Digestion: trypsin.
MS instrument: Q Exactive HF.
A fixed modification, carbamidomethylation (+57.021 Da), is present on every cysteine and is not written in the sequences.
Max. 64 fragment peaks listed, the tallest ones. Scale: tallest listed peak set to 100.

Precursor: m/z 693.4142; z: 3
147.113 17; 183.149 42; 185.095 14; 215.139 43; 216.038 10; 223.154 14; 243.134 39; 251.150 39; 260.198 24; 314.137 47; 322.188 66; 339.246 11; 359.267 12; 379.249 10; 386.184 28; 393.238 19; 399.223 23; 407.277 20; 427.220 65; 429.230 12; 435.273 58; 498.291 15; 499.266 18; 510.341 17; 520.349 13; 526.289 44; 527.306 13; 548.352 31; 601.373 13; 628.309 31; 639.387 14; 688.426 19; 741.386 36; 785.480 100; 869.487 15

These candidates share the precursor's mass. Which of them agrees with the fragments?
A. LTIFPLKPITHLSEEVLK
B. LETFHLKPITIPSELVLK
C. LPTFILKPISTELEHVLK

B (LETFHLKPITIPSELVLK). b and y ions matched: 4 for A, 10 for B and 3 for C.

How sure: firm, 99%
Annotated peaks:
m/z 785.480: y7
m/z 427.220: int. IPSE
m/z 314.137: int. PSE
m/z 526.289: int. PSELV
m/z 215.139: a2
m/z 243.134: b2
m/z 741.386: b6
m/z 628.309: b5
m/z 386.184: int. TFH
m/z 260.198: y2
m/z 399.223: int. TIPS
m/z 688.426: y6
m/z 393.238: y7++
m/z 499.266: int. TFHL
m/z 147.113: y1
m/z 869.487: b7
m/z 359.267: y3